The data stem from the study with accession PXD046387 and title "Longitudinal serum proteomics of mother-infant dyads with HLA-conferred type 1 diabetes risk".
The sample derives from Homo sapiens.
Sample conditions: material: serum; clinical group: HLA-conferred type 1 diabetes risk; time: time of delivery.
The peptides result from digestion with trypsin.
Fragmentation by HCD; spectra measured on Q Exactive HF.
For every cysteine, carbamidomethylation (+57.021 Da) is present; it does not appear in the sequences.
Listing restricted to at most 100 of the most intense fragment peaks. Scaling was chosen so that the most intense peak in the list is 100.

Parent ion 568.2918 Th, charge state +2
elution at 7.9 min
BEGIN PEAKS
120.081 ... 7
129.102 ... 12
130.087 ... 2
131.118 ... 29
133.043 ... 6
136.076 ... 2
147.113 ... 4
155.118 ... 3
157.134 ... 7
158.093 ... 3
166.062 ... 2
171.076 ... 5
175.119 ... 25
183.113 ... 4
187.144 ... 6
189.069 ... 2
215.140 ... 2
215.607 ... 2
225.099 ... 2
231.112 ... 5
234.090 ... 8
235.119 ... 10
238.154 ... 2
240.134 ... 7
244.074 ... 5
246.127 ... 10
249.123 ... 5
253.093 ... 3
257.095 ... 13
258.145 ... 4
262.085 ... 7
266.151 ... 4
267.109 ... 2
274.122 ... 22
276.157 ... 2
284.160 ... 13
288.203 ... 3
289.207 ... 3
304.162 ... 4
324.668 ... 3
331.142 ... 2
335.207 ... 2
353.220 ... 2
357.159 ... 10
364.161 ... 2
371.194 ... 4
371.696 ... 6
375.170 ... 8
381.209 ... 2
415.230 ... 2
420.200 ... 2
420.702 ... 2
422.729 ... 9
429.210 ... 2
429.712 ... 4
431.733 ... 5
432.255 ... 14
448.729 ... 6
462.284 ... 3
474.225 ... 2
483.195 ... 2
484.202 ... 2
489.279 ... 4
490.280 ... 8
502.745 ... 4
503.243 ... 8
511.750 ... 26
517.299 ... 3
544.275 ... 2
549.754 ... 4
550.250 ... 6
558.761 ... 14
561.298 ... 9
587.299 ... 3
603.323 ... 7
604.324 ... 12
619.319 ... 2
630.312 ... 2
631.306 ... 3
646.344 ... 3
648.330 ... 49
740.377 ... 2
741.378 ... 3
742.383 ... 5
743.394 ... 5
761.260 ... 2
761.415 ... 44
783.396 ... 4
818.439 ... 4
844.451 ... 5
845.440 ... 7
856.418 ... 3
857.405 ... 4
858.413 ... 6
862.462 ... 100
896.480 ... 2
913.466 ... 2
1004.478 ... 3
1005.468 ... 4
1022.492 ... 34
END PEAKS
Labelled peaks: 175.12: y1 | 304.16: y2 | 432.26: y3 | 561.30: y4 | 648.33: y5 | 324.67: y5++ | 761.42: y6 | 381.21: y6++ | 862.46: y7 | 431.73: y7++ | 1022.49: y8 | 511.75: y8++ | 274.12: b2 | 375.17: b3 | 158.09: y1-NH3 | 415.23: y3-NH3 | 544.28: y4-NH3 | 631.31: y5-NH3 | 844.45: y7-H2O | 845.44: y7-NH3 | 422.73: y7-H2O++ | 1004.48: y8-H2O | 1005.47: y8-NH3 | 502.75: y8-H2O++ | 357.16: b3-H2O | 246.13: a2 | 187.14: internal TL-CO | 215.14: internal TL | 234.09: internal CT-CO | 240.13: internal EK-H2O | 244.07: internal CT-H2O | 258.15: internal EK | 262.09: internal CT | 133.04: Imm-C(cam)
Top hit: ICTLSEKER, 0.99
Formula: C46H82N14O17S; Calculated mass: 1134.5703 Da; Precursor error: -1.1 ppm; Intensity explained: 60%; Backbone bonds with an ion: 8 of 8; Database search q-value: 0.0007; Protein: Albumin (ALB, P02768); Specificity: one end was not made by the enzyme; Residues the ladder does not order: none